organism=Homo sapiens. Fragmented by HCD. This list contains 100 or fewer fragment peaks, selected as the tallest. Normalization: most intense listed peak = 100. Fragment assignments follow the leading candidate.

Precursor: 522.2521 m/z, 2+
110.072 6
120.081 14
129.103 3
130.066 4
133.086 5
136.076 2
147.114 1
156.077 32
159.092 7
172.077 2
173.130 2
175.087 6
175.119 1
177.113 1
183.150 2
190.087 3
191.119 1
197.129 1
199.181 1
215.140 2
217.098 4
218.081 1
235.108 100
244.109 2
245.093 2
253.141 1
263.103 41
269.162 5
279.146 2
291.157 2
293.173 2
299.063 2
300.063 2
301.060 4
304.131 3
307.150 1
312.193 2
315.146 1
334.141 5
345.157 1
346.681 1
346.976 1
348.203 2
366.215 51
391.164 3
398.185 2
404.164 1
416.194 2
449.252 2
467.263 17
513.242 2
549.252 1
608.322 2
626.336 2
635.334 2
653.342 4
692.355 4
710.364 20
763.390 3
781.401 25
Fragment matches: 110.072 imm H, 120.081 imm F, 156.077 y1, 159.092 imm W, 235.108 a2, 244.109 internal GW, 245.093 b2-H2O, 263.103 b2, 269.162 y2, 312.193 internal TPL, 315.146 internal AGW, 334.141 b3, 345.157 internal GWT, 346.681 y6-H2O(2+), 348.203 y3-H2O, 366.215 y3, 391.164 b4, 416.194 internal AGWT, 449.252 y4-H2O, 467.263 y4, 513.242 prec-H2O(2+), 635.334 y5-H2O, 653.342 y5, 692.355 y6-H2O, 710.364 y6, 763.390 y7-H2O, 781.401 y7
Rank 1: DFAGWTPLH
Assignment confidence: firm
Precursor mass error: +2.3 ppm | Cleavages seen: 7 of 8 | Source protein: Ankyrin repeat domain-containing protein 12 (ANKRD12, Q6UB98) | Species: Homo sapiens | Order taken from the database: D1-F2